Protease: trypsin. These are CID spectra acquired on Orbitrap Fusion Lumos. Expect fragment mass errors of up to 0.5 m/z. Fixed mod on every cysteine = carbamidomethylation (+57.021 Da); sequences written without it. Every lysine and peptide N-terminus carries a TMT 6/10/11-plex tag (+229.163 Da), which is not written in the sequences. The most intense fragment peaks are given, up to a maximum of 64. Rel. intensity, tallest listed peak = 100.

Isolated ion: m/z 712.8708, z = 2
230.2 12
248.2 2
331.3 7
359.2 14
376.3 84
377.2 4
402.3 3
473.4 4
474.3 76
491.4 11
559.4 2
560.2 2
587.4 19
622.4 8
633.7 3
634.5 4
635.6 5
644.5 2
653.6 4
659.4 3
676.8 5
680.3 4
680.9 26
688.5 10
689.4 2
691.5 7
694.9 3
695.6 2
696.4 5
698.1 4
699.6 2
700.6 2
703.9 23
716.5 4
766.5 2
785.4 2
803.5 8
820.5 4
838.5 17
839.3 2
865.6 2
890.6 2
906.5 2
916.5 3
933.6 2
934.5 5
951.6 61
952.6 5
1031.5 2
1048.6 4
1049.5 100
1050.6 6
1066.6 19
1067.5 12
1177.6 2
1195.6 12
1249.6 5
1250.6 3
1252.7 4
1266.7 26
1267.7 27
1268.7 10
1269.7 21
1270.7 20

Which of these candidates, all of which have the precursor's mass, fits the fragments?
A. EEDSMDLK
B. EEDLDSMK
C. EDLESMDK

Best fit: C
Matched b and y fragment ions: 4 for A, 5 for B and 13 for C.

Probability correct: 99%
Fragment ions:
a1	331.3
b1	359.2
y1	376.3
y1 iso1	377.2
y2-H2O	473.4
b2	474.3
y2	491.4
a3	559.4
b3	587.4
y3	622.4
a4	688.5
y4-H2O	691.5
p-H2O²⁺	703.9
b4	716.5
b5-H2O	785.4
b5	803.5
y5-H2O	820.5
y5	838.5
y5 iso1	839.3
a6	906.5
b6-H2O	916.5
y6-H2O	933.6
y6	951.6
y6 iso1	952.6
b7-H2O	1031.5
y7-H2O	1048.6
b7	1049.5
b7 iso1	1050.6
y7	1066.6
y7 iso1	1067.5